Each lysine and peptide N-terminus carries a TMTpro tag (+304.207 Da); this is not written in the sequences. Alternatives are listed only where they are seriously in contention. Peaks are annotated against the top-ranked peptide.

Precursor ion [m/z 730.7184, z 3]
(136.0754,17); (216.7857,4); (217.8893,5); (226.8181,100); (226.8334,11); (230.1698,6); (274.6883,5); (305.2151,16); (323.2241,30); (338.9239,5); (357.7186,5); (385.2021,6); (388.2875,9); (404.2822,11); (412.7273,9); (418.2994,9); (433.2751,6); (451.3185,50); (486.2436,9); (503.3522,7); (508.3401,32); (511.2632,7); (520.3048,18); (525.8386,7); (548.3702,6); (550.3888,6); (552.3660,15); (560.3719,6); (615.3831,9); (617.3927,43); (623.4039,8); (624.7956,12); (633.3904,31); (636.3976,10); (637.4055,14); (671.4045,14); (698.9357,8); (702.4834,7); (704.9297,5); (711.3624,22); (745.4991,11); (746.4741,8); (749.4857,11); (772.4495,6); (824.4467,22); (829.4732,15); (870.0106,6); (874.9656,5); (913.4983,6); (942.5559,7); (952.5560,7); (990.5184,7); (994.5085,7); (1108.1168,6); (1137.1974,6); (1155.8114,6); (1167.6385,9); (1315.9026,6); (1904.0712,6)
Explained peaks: [(451.32, "y_1"), (508.34, "y_2"), (824.45, "b_4"), (711.36, "b_3"), (136.08, "immonium Y"), (305.22, "tag ion"), (829.47, "y_5"), (671.40, "y_3"), (942.56, "y_6"), (772.45, "y_4")]
Likeliest peptide: YQDLM[Oxidation]NYLGTYGK
Confidence in the match: 0.99
Competing matches: none found
Mods: oxidation on M5
Precursor mass error: +0.4 ppm
Share of listed intensity explained: 27%
Neutral mass: 2189.133 Da
Order taken from the database: Y1-D3, M5-Y7

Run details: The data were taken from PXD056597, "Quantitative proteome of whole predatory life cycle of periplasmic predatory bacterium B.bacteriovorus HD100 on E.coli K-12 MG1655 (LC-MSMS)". The material is from Bdellovibrio bacteriovorus HD100. Sample conditions: strain: HD100 and K-12 MG1655; material: cell pellet; genotype: wild type; medium: Ca/HEPES buffer. The protein sample was treated with trypsin for digestion. Data acquired on Orbitrap Fusion Lumos.